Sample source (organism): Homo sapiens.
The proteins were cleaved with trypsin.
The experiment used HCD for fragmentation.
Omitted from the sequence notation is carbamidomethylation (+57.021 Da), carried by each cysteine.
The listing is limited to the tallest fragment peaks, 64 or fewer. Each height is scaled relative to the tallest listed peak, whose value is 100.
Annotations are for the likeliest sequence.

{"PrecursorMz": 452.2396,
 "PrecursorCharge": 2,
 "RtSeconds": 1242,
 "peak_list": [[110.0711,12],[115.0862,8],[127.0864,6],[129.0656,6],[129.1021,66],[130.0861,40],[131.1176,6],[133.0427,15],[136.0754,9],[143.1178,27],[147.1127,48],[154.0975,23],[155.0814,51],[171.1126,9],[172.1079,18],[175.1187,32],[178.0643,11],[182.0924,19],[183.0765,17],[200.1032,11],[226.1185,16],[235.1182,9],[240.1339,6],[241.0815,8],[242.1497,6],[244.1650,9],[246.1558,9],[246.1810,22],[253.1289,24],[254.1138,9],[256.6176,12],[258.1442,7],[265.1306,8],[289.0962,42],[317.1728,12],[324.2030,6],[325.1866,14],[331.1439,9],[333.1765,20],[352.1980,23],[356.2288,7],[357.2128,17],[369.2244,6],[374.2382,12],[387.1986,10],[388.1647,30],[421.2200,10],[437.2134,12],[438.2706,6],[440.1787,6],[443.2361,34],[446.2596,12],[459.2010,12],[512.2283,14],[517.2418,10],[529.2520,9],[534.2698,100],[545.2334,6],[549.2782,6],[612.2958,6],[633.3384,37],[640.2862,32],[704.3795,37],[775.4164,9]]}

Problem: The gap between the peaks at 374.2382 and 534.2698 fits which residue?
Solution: A difference of 160.0316 is observed; it matches cysteine (C) with carbamidomethylation, residue mass 160.0306.

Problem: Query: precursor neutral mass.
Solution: Result 902.465 Da; calc: (m/z − 1.00728) × 2.

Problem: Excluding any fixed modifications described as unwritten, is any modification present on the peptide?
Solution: No modifications to list.

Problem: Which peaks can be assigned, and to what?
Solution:
m/z 147.1127: y1 +K
m/z 246.1810: y2 +V
m/z 374.2382: y3 +Q
m/z 534.2698: y4 +C
m/z 633.3384: y5 +V
m/z 317.1728: y5^2
m/z 704.3795: y6 +A
m/z 775.4164: y7 +A
m/z 200.1032: b2 +QA
m/z 129.1021: y1-H2O
m/z 130.0861: y1-NH3
m/z 356.2288: y3-H2O
m/z 357.2128: y3-NH3
m/z 517.2418: y4-NH3
m/z 182.0924: b2-H2O
m/z 183.0765: b2-NH3
m/z 253.1289: b3-H2O
m/z 254.1138: b3-NH3
m/z 352.1980: b4-H2O
m/z 512.2283: b5-H2O
m/z 640.2862: b6-H2O
m/z 172.1079: a2
m/z 443.2361: p-H2O^2
m/z 143.1178: int AV-CO
m/z 171.1126: int AV
m/z 242.1497: int AAV
m/z 289.0962: int CQ
m/z 331.1439: int AVC
m/z 388.1647: int VCQ
m/z 459.2010: int AVCQ
m/z 133.0427: immonium C(cam)

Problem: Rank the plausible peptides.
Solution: QAAVCQVK (prob. 99%)